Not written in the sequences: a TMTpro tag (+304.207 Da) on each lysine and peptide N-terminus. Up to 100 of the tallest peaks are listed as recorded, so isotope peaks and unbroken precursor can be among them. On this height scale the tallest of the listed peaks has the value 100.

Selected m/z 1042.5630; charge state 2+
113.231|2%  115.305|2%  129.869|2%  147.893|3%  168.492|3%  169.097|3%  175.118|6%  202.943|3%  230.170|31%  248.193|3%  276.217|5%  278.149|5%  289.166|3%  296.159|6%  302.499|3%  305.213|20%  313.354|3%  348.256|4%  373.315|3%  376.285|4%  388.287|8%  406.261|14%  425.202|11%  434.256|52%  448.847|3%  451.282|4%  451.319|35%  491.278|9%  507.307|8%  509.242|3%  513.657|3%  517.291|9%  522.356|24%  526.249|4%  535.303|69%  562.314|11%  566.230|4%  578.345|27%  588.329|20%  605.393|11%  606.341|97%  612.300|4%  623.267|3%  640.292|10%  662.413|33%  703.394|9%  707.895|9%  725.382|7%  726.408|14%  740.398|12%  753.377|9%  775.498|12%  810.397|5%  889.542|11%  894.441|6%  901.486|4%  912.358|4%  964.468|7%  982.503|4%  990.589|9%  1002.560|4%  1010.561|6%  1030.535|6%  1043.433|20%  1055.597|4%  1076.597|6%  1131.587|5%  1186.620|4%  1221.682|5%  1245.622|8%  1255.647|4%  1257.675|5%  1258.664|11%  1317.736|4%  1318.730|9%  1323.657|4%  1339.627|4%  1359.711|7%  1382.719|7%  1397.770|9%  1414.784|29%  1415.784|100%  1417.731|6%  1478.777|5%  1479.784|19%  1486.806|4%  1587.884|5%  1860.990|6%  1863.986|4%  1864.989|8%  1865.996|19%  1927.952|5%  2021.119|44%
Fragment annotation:
- y(1) +K, 451.319
- y(2) +A, 522.356
- y(4) +GM[Oxidation], 726.408
- y(11), 1478.777
- b(1) +E, 434.256
- b(2) +T, 535.303
- b(3) +A, 606.341
- b(4) +P, 703.394
- b(6) +PT, 901.486
- b(7) +E, 1030.535
- b(8) +T, 1131.587
- b(9) +N, 1245.622
- y(3)-64, 605.393
- y(4)-64, 662.413
- y(5)-64, 775.498
- y(6)-64, 889.542
- y(7)-64, 990.589
- y(10)-64, 1317.736
- y(11)-64, 1414.784
- b(2)-18, 517.291
- b(3)-18, 588.329
- a(1), 406.261
- a(2), 507.307
- a(3), 578.345
- precursor-64^2, 1010.561
- PPT-18 internal, 278.149
- PPT internal, 296.159
- PPTE internal, 425.202
- PPTET internal, 526.249
- PPTETN internal, 640.292
- cleaved tag, 305.213
Likeliest peptide: ETAPPTETNLGM[Oxidation]AK
Confidence in the match: near certain
Mods: oxidation on M12; Precursor error: -0.1 ppm; Matched intensity: 53%; Protein match: Microtubule-associated protein 4 (Map4, P27546); Residues: 459-472; Organism: Mus musculus; Observed mass: 2083.111 Da

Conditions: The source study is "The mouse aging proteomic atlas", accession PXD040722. The sample material stems from Mus musculus. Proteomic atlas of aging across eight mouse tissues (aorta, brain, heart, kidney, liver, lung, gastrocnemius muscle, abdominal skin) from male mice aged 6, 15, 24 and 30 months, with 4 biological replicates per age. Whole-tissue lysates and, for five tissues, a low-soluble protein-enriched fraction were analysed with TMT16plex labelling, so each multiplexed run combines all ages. Recorded for this sample: strain: C57BL/6J; genotype: wild type; mixed in run: ages 6, 15, 24 and 30 months. The protein sample was treated with trypsin for digestion. For these measurements the instrument was Orbitrap Fusion Lumos.